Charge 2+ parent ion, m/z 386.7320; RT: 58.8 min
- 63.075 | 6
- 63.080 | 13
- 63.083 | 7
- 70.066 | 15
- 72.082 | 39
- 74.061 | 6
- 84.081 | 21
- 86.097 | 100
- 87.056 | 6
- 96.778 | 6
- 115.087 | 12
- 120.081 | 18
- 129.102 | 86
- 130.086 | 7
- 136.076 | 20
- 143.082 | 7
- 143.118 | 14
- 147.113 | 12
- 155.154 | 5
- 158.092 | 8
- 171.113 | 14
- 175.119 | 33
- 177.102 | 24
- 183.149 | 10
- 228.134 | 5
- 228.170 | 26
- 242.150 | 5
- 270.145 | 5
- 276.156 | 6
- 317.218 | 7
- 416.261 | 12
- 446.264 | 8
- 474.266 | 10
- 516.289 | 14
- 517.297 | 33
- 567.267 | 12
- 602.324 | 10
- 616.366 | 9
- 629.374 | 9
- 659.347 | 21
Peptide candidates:
  (cam)-VVAGLEK: 75%
Neutral mass: 771.449 Da
What each peak is: imm(V) (72.082); imm(K-NH3) (84.081); imm(L/I) (86.097); a1 (129.102); y1-NH3 (130.086); int. VA-CO (143.118); y1 (147.113); int. VA (171.113); int. VAG (228.134); a2 (228.170); int. AGL (242.150); y2 (276.156); y4 (446.264); y5 (517.297); y6 (616.366)

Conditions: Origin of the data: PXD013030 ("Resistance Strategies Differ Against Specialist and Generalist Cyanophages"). Sample conditions: organism: Synechococcus; treatment: cyanophage infection. Proteolysis: trypsin. MS/MS on Q Exactive, fragmentation by HCD.